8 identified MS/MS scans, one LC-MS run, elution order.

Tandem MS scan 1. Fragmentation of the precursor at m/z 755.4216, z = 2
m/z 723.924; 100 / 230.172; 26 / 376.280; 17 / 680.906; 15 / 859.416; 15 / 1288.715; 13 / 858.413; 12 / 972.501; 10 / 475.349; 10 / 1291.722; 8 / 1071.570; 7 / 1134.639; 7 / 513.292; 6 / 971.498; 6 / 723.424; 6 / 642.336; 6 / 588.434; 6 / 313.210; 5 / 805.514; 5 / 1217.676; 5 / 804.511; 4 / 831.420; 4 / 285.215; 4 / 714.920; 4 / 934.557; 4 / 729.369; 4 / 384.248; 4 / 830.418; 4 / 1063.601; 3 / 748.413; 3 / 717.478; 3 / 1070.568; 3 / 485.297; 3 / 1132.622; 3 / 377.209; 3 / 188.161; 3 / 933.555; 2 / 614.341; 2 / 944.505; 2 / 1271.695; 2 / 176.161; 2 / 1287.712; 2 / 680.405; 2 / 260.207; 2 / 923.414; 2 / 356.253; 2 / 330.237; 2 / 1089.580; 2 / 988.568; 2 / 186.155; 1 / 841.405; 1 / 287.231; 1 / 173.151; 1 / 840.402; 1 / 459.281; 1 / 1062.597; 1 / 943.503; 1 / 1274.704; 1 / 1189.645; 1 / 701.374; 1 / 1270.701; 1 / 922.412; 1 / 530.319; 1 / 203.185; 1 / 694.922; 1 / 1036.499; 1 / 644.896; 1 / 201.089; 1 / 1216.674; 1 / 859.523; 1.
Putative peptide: [+229.1629]-M[+15.9949]AEESEIVK[+229.1629] (confidence 90%)
PTMs: a TMT 6/10/11-plex tag on the N-terminus, oxidation on M1 and a TMT 6/10/11-plex tag on K9
Precursor error: +8.2 ppm
Bond coverage: 8 of 8
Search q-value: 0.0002
Protein: ATPase (Dhaf_3829, B8FRT5)
Assignments: 230.172 cleaved tag, 376.280 y1, 377.209 b1, 384.248 b2-CH4SO, 475.349 y2, 513.292 b3-CH4SO, 588.434 y3, 642.336 b4-CH4SO, 717.478 y4, 723.424 precursor-CH4SO²⁺, 729.369 b5-CH4SO, 804.511 y5, 858.413 b6-CH4SO, 922.412 b6, 933.555 y6, 971.498 b7-CH4SO, 1062.597 y7, 1070.568 b8-CH4SO

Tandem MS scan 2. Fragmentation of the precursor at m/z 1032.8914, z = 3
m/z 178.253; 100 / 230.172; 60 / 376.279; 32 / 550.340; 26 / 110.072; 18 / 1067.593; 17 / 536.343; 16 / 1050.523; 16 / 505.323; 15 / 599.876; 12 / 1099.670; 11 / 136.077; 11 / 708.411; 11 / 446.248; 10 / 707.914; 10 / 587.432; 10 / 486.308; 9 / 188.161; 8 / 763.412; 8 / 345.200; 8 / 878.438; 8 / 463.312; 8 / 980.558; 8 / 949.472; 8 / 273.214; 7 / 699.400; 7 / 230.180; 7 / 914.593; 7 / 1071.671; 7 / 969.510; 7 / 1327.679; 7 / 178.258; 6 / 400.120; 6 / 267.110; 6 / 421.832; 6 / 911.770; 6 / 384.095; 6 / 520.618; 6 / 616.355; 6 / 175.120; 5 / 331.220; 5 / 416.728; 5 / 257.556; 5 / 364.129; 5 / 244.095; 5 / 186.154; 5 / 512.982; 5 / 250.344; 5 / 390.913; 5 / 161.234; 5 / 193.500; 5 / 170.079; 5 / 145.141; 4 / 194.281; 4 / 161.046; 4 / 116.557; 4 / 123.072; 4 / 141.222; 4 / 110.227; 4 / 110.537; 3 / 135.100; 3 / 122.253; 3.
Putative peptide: [+229.1629]-K[+229.1629]VNNGQVTDQIDYLTADEEEK[+229.1629] (confidence 99%)
PTMs: a TMT 6/10/11-plex tag on the N-terminus, a TMT 6/10/11-plex tag on K1 and a TMT 6/10/11-plex tag on K21
Precursor error: +9.4 ppm
Bond coverage: 12 of 20
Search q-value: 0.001
Protein: DNA-directed RNA polymerase subunit beta (rpoB, B8G1V8)
Assignments: 136.077 immonium Y, 230.172 cleaved tag, 376.279 y1, 486.308 b5²⁺, 505.323 y2, 550.340 b6²⁺, 587.432 b1, 599.876 b7²⁺, 616.355 y3-H2O, 699.400 b9-NH3²⁺, 707.914 b9²⁺, 708.411 b9²⁺ isotope, 763.412 y4, 878.438 y5, 914.593 b4, 949.472 y6, 1050.523 y7, 1071.671 a6, 1099.670 b6

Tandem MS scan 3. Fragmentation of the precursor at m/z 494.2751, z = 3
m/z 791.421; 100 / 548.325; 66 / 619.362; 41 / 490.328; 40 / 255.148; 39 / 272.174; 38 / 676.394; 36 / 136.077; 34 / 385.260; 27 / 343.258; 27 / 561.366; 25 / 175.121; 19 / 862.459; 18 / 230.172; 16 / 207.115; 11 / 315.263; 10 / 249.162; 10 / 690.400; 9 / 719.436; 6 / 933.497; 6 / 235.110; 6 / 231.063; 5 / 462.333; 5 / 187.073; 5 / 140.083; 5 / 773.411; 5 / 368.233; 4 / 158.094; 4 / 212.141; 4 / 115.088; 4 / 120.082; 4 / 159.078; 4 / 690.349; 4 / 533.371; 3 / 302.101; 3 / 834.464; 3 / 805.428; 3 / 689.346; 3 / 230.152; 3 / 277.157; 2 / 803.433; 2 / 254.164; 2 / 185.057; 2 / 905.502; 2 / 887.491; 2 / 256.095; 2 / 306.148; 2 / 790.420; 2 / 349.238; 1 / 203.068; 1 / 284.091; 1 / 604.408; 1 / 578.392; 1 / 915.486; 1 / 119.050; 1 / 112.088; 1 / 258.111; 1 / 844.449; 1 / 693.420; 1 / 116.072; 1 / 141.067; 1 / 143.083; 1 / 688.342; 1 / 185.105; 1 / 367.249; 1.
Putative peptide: [+229.1629]-LFADDAAYLPR (confidence 99%)
PTMs: a TMT 6/10/11-plex tag on the N-terminus
Precursor error: +7.4 ppm
Bond coverage: 10 of 10
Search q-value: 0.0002
Protein: Glycolate oxidase iron-sulfur subunit (Dhaf_4384, B8FVI7)
Assignments: 112.088 immonium R-NH3, 115.088 internal-AA-CO, 120.082 immonium F, 136.077 immonium Y, 143.083 internal-AA, 158.094 y1-NH3, 159.078 internal-AD-CO, 175.121 y1, 187.073 internal-AD, 203.068 internal-DD-CO, 207.115 internal-AY-CO, 230.172 cleaved tag, 231.063 internal-DD, 235.110 internal-AY, 249.162 internal-YL-CO, 254.164 y2-H2O, 255.148 y2-NH3, 258.111 internal-DAA, 272.174 y2, 277.157 internal-YL, 302.101 internal-ADD, 306.148 internal-AAY, 315.263 a1, 343.258 b1, 367.249 y3-H2O, 368.233 y3-NH3, 385.260 y3, 462.333 a2, 490.328 b2, 533.371 a3, 548.325 y4, 561.366 b3, 619.362 y5, 676.394 b4, 690.400 y6, 773.411 b5-H2O, 791.421 b5, 805.428 y7, 834.464 a6, 844.449 b6-H2O, 862.459 b6, 905.502 a7, 915.486 b7-H2O, 933.497 b7

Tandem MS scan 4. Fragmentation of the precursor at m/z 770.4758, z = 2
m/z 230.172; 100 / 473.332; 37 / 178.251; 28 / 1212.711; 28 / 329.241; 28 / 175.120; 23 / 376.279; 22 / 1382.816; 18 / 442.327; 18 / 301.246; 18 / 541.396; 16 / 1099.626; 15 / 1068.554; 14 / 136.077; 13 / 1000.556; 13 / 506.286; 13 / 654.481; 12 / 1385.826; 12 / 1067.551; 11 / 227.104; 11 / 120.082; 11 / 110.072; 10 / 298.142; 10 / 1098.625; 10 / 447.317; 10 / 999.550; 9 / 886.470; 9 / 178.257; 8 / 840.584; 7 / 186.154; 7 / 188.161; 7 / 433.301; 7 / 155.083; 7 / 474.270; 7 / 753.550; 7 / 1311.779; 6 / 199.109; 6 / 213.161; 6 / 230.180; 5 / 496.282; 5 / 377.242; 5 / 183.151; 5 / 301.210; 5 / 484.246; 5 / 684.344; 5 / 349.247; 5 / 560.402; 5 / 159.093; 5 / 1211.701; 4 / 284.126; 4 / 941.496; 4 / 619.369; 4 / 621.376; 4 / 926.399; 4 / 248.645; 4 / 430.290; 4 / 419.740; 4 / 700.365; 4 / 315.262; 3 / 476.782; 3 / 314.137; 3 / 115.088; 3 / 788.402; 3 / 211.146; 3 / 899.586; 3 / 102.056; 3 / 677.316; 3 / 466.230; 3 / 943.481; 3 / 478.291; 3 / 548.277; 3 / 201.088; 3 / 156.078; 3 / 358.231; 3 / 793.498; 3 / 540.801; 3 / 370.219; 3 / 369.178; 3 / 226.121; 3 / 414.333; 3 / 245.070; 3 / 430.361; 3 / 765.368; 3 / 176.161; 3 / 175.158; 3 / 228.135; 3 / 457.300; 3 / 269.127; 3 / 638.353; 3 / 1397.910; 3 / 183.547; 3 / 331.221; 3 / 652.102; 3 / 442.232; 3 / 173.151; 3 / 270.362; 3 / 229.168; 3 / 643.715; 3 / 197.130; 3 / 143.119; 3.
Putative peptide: [+229.1629]-VLVIVSPEAVER (confidence 99%)
PTMs: a TMT 6/10/11-plex tag on the N-terminus
Precursor error: +8.8 ppm
Bond coverage: 8 of 11
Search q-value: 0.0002
Protein: Hydrogenase expression/formation protein HypE (Dhaf_3633, B8FQW3)
Assignments: 102.056 immonium E, 175.120 y1, 230.172 cleaved tag, 298.142 internal-PEA, 301.246 a1, 314.137 internal-SPE, 329.241 b1, 414.333 a2, 442.327 b2, 474.270 y4, 541.396 b3, 654.481 b4, 700.365 y6, 753.550 b5, 840.584 b6, 886.470 y8, 999.550 y9, 1098.625 y10, 1211.701 y11

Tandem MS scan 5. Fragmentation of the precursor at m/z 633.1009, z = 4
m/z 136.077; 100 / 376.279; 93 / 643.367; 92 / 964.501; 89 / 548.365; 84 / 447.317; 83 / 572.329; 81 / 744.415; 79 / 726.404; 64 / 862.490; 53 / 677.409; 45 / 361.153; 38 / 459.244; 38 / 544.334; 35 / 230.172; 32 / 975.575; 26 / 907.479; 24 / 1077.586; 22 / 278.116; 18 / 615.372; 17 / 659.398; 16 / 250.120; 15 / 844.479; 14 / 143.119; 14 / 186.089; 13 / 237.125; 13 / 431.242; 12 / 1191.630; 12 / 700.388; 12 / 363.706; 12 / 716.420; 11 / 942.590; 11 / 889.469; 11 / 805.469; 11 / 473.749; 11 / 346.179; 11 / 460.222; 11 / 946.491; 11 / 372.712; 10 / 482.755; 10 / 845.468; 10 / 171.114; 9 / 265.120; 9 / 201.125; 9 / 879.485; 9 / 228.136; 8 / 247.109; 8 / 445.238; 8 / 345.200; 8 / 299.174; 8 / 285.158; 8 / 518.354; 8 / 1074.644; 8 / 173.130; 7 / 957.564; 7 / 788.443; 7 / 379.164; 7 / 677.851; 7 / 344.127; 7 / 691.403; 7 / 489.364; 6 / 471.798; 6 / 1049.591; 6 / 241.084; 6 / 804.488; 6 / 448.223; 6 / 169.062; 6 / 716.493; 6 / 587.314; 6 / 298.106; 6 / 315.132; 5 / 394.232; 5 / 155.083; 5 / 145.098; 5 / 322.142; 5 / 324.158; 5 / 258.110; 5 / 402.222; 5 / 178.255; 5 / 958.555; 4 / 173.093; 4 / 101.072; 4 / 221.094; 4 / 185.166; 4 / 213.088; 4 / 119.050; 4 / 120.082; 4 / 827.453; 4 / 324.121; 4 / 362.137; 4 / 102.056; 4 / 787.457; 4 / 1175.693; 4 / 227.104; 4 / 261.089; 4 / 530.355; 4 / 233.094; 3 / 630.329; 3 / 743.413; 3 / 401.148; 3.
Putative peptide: [+229.1629]-DGGLATYGINYTVLGQETAK[+229.1629] (confidence 99%)
PTMs: a TMT 6/10/11-plex tag on the N-terminus and a TMT 6/10/11-plex tag on K20
Precursor error: +8.6 ppm
Bond coverage: 19 of 19
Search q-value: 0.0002
Protein: ABC transporter substrate-binding protein (Dhaf_4553, B8FWQ6)
Assignments: 101.072 immonium Q, 102.056 immonium E, 136.077 immonium Y, 143.119 internal-GL-CO, 145.098 internal-AT-CO, 155.083 internal-AT-H2O, 171.114 internal-GL, 173.093 internal-AT, 173.130 internal-TV-CO, 186.089 internal-GQ, 201.125 internal-TV, 221.094 internal-YG, 228.136 internal-IN, 230.172 cleaved tag, 237.125 internal-TY-CO, 247.109 internal-TY-H2O, 250.120 internal-NY-CO, 258.110 internal-QE, 265.120 internal-TY, 278.116 internal-NY, 285.158 internal-GIN, 299.174 internal-LGQ, 315.132 internal-GQE, 322.142 internal-TYG, 345.200 b1, 361.153 internal-NYT-H2O, 376.279 y1, 379.164 internal-NYT, 394.232 y5-H2O²⁺, 402.222 b2, 447.317 y2, 448.223 internal-YGIN, 459.244 b3, 530.355 y3-H2O, 544.334 a4, 548.365 y3, 572.329 b4, 615.372 a5, 643.367 b5, 659.398 y4-H2O, 677.409 y4, 716.420 a6, 726.404 b6-H2O, 744.415 b6, 787.457 y5-H2O, 788.443 y5-NH3, 805.469 y5, 844.479 y6-H2O, 845.468 y6-NH3, 862.490 y6, 879.485 a7, 889.469 b7-H2O, 907.479 b7, 946.491 b8-H2O, 957.564 y7-H2O, 958.555 y7-NH3, 964.501 b8, 975.575 y7, 1049.591 a9, 1074.644 y8, 1077.586 b9, 1175.693 y9, 1191.630 b10

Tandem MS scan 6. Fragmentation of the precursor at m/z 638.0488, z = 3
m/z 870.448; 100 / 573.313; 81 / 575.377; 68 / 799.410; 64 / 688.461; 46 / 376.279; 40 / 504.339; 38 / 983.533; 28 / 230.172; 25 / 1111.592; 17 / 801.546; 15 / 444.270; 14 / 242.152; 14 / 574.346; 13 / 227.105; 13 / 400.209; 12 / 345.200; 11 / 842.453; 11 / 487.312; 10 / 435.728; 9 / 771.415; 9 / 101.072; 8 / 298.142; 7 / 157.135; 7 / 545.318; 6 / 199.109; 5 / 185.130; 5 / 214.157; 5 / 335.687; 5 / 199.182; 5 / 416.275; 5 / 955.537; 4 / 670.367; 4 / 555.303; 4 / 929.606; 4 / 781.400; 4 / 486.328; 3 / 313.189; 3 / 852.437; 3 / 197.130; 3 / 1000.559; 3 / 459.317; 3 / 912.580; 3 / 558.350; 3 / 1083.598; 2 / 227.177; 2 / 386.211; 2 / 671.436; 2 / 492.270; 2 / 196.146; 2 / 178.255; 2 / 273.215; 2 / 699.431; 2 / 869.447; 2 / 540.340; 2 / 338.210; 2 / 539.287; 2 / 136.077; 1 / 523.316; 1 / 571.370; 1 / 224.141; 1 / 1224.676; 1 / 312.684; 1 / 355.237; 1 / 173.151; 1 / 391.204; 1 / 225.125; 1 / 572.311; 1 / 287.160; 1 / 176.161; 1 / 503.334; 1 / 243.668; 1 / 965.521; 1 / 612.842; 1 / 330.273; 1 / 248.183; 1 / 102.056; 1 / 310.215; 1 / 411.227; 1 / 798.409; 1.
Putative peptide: [+229.1629]-DVEPEALQIIAQK[+229.1629] (confidence 99%)
PTMs: a TMT 6/10/11-plex tag on the N-terminus and a TMT 6/10/11-plex tag on K13
Precursor error: +8.5 ppm
Bond coverage: 12 of 12
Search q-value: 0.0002
Protein: DNA-directed DNA polymerase (Dhaf_0050, B8FY14)
Assignments: 101.072 immonium Q, 102.056 immonium E, 157.135 internal-AL-CO, 185.130 internal-AL, 199.109 internal-EP-CO, 199.182 internal-II-CO, 214.157 internal-LQ-CO, 227.105 internal-EP, 227.177 internal-II, 230.172 cleaved tag, 242.152 internal-LQ, 298.142 internal-PEA, 313.189 internal-ALQ, 345.200 b1, 355.237 internal-LQI, 376.279 y1, 411.227 internal-PEAL, 416.275 a2, 444.270 b2, 486.328 y2-H2O, 487.312 y2-NH3, 504.339 y2, 523.316 y12³⁺, 539.287 internal-PEALQ, 545.318 a3, 555.303 b3-H2O, 558.350 y3-NH3, 573.313 b3, 575.377 y3, 670.367 b4, 671.436 y4-NH3, 688.461 y4, 771.415 a5, 781.400 b5-H2O, 799.410 b5, 801.546 y5, 842.453 a6, 852.437 b6-H2O, 870.448 b6, 912.580 y6-NH3, 929.606 y6, 955.537 a7, 965.521 b7-H2O, 983.533 b7, 1083.598 a8, 1111.592 b8, 1224.676 b9

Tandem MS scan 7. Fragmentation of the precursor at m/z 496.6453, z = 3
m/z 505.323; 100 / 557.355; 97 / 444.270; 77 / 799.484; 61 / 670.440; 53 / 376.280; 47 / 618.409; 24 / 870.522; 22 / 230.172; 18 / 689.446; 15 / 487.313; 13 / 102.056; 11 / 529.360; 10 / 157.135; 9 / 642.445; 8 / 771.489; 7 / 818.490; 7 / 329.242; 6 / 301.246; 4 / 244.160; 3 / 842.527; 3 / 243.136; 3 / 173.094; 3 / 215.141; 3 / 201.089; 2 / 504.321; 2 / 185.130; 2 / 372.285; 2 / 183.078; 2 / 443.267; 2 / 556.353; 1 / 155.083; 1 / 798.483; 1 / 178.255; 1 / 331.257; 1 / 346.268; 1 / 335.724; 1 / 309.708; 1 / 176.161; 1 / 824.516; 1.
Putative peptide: [+229.1629]-VDLIEAIEK[+229.1629] (confidence 99%)
PTMs: a TMT 6/10/11-plex tag on the N-terminus and a TMT 6/10/11-plex tag on K9
Precursor error: +8.6 ppm
Bond coverage: 8 of 8
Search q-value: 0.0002
Protein: Sugar-phosphate isomerase, RpiB/LacA/LacB family (Dhaf_4828, B8FZ71)
Assignments: 102.056 immonium E, 157.135 internal-AI-CO, 173.094 internal-EA-CO, 183.078 internal-EA-H2O, 185.130 internal-AI, 201.089 internal-EA, 215.141 internal-IE-CO, 230.172 cleaved tag, 243.136 internal-IE, 244.160 y2-H2O²⁺, 301.246 a1, 309.708 y3²⁺, 329.242 b1, 376.280 y1, 444.270 b2, 487.313 y2-H2O, 505.323 y2, 529.360 a3, 557.355 b3, 618.409 y3, 642.445 a4, 670.440 b4, 689.446 y4, 771.489 a5, 799.484 b5, 818.490 y5, 842.527 a6, 870.522 b6

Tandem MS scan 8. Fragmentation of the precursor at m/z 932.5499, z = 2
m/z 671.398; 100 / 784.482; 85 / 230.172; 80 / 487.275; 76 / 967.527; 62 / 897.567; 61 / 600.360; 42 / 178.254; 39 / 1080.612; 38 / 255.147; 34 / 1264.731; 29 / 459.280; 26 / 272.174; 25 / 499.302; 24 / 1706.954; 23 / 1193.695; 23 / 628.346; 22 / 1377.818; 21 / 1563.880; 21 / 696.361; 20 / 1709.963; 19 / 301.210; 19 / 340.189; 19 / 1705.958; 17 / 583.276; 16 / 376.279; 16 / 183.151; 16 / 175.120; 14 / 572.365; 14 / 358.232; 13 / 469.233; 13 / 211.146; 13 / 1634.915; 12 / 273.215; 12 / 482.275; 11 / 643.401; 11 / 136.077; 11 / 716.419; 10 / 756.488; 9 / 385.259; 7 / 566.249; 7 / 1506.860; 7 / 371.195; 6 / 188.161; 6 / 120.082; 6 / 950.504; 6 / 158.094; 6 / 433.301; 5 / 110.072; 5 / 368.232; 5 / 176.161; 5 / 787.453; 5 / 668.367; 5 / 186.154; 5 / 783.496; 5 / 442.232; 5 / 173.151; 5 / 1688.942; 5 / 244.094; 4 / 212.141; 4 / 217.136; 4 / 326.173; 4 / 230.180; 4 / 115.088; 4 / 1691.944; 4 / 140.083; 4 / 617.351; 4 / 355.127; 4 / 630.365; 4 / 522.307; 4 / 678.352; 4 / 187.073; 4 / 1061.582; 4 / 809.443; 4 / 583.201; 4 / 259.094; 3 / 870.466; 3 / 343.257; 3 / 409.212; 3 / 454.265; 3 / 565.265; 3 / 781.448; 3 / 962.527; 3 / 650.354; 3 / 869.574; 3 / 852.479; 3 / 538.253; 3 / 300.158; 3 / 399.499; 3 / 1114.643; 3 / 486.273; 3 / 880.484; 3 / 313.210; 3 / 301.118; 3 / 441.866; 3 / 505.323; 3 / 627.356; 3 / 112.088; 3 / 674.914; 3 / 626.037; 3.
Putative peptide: [+229.1629]-AGEIAIIPLEENLPR (confidence 99%)
PTMs: a TMT 6/10/11-plex tag on the N-terminus
Precursor error: +9.9 ppm
Bond coverage: 13 of 14
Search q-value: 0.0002
Protein: Transcriptional regulator, LysR family (Dhaf_1148, B8G0Z2)
Assignments: 112.088 immonium R-NH3, 158.094 y1-NH3, 175.120 y1, 183.151 internal-IP-CO, 187.073 internal-GE, 211.146 internal-IP, 230.172 cleaved tag, 244.094 internal-EN, 255.147 y2-NH3, 259.094 internal-EE, 272.174 y2, 273.215 a1, 300.158 internal-GEI, 301.210 b1, 340.189 internal-PLE, 358.232 b2, 368.232 y3-NH3, 371.195 internal-GEIA, 385.259 y3, 459.280 a3, 469.233 internal-PLEE, 482.275 y4-NH3, 487.275 b3, 499.302 y4, 572.365 a4, 583.276 internal-PLEEN, 600.360 b4, 628.346 y5, 643.401 a5, 671.398 b5, 696.361 internal-PLEENL, 756.488 a6, 784.482 b6, 869.574 a7, 870.466 y7, 897.567 b7, 950.504 y8-NH3, 967.527 y8, 1080.612 y9, 1193.695 y10, 1264.731 y11, 1377.818 y12, 1506.860 y13, 1563.880 y14

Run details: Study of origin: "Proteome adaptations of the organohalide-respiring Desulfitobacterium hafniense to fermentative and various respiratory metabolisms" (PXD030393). The biological source of the sample is Desulfitobacterium hafniense DCB-2. Recorded for this sample: strain: DCB-2; material: cells; extract: OFF-Gel peptide fraction; fraction: 01. Protease: trypsin. The mass spectrometer used was Orbitrap Fusion Lumos, with HCD as the fragmentation method.